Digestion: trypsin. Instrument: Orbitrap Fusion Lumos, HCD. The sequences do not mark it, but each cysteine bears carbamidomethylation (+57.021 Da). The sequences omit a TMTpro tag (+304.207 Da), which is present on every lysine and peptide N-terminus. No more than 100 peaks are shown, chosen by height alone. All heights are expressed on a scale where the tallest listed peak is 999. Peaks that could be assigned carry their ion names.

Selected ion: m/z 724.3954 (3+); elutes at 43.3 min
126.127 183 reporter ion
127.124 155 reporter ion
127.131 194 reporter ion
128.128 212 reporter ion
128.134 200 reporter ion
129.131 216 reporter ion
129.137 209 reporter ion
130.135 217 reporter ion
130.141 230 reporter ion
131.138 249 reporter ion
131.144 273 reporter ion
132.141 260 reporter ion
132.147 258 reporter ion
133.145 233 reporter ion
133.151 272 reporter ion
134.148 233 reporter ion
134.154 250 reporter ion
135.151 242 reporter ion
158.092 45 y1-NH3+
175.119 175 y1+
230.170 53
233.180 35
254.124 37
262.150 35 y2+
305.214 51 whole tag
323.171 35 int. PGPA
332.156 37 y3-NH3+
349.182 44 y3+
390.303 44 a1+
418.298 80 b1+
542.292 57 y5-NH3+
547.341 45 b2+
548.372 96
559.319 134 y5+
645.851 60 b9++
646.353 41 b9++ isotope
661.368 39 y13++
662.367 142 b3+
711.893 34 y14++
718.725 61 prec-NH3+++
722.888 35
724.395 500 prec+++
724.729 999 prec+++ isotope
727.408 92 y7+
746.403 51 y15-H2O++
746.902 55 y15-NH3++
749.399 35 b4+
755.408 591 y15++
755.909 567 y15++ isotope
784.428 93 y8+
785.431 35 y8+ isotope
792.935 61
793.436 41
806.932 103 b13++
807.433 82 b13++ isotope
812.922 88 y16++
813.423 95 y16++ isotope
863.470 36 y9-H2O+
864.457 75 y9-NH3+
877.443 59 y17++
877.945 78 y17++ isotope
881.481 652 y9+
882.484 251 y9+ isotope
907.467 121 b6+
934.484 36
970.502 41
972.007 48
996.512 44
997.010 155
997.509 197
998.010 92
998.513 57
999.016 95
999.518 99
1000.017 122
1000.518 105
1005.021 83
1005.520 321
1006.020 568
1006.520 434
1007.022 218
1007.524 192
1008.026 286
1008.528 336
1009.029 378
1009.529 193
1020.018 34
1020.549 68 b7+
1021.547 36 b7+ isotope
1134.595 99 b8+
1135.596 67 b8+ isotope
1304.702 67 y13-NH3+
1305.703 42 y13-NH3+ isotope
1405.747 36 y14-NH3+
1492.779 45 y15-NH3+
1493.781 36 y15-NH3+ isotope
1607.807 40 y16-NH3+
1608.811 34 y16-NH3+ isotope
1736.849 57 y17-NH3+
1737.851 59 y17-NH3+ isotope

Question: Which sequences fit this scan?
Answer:
#1 IEDSTGLNRPGPAPLSSR (confidence 99%)

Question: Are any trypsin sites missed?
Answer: No, none.